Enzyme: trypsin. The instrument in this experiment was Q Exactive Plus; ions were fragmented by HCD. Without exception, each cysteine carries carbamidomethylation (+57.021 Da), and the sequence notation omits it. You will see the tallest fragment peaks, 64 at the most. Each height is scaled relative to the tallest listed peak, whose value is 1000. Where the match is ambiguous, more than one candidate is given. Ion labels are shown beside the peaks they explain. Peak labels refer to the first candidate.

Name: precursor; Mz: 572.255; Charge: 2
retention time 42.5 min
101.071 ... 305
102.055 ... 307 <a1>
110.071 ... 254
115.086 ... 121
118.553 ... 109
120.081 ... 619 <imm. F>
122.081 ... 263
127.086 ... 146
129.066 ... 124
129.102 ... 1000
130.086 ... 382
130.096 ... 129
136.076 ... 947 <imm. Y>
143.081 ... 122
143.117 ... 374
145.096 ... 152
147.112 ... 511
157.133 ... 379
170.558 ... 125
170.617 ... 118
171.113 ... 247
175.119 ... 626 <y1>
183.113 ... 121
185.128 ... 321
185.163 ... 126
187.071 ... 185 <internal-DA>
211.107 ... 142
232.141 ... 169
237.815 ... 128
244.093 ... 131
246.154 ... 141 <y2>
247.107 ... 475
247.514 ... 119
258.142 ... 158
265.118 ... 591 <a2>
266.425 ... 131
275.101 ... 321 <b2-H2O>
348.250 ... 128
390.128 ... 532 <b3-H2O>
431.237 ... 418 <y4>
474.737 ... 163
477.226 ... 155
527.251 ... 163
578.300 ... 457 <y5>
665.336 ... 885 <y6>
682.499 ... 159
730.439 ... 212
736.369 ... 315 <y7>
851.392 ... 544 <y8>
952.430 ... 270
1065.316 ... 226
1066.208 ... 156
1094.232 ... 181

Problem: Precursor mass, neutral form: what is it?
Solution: That works out to 1142.495 Da: (m/z − 1.00728) × 2.

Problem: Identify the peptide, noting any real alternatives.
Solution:
- EYDASFANAR [near certain]

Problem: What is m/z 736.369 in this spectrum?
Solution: m/z 736.369 = y7; the last 7 residues (ASFANAR), charge 1+.

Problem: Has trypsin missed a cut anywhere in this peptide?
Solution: None present.

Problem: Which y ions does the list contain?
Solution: y1, y2, y4, y5, y6, y7 and y8.